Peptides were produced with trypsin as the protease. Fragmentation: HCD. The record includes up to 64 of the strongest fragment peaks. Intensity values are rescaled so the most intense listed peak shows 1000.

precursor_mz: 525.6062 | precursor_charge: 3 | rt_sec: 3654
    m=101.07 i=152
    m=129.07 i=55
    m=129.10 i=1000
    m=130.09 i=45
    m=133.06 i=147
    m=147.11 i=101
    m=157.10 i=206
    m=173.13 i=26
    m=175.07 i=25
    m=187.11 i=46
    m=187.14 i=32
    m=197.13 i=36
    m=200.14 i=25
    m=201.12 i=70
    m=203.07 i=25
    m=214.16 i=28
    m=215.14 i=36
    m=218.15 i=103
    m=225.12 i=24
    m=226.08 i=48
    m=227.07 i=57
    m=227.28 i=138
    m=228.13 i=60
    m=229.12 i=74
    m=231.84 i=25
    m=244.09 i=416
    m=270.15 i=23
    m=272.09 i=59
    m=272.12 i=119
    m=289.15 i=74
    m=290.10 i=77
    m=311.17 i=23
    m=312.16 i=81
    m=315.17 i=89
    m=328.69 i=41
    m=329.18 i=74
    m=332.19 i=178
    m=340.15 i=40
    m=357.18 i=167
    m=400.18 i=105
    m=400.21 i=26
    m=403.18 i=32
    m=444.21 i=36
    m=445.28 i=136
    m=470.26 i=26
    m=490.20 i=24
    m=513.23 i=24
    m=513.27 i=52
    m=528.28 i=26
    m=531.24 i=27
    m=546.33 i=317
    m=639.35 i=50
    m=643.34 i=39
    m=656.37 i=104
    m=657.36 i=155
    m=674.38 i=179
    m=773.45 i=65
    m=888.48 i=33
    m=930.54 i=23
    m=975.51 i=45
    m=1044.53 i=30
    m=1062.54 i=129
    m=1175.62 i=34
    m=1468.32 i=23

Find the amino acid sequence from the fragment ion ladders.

Precursor record: m/z 525.6062 | charge 3+ | neutral mass 1573.797 Da.

Series: y; read from: C-terminus; start: water plus a proton (19.018):
y1 147.11: +128.09 = K
y2 218.15: +71.04 = A
y3 332.19: +114.04 = N
y4 445.28: +113.09 = L/I
y5 546.33: +101.05 = T
y6 674.38: +128.05 = Q
y7 773.45: +99.07 = V
y8 888.48: +115.03 = D
y9 975.51: +87.03 = S
y10 1062.54: +87.03 = S
y11 1175.62: +113.08 = L/I
What is left from the last y ion to MH+: 399.18 = an unresolved gap

b ions, from the N-terminus, starting at a proton (1.007):
b? 157.10: +156.09 = a gap that may be R, or G + V (this step gives no order)
b? 272.12: +115.02 = D
b? 400.18: +128.06 = Q
b? 513.27: +113.09 = L/I

Together the steps give [156.09 Da]DQLSSDVQTLNAK, with each open stretch written as its mass. Read L as L or I.

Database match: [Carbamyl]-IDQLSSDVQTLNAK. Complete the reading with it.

Gap 156.09 -> [Carbamyl]-I (156.090)
Total: 1573.795 Da calculated, 1573.797 Da from the precursor.

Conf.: 85%
Fragment ions:
m/z 147.11: y1+
m/z 218.15: y2+
m/z 332.19: y3+
m/z 445.28: y4+
m/z 546.33: y5+
m/z 674.38: y6+
m/z 773.45: y7+
m/z 888.48: y8+
m/z 975.51: y9+
m/z 1062.54: y10+
m/z 1175.62: y11+
m/z 157.10: b1+
m/z 272.12: b2+
m/z 400.18: b3+
m/z 513.27: b4+
m/z 130.09: y1-NH3+
m/z 200.14: y2-H2O+
m/z 201.12: y2-NH3+
m/z 315.17: y3-NH3+
m/z 656.37: y6-H2O+
m/z 657.36: y6-NH3+
m/z 328.69: y6-H2O++
m/z 329.18: y6-NH3++
m/z 1044.53: y10-H2O+
m/z 643.34: y12-H2O++
m/z 129.10: a1+
m/z 175.07: int(SS)
m/z 187.14: int(TL-CO)
m/z 197.13: int(TL-H2O)
m/z 203.07: int(SD)
m/z 215.14: int(TL)
m/z 228.13: int(VQ)
m/z 244.09: int(DQ)
m/z 272.09: int(SSD-H2O)
m/z 290.10: int(SSD)
m/z 357.18: int(DQL)
m/z 403.18: int(LSSD)
m/z 444.21: int(DQLS)
m/z 101.07: imm. Q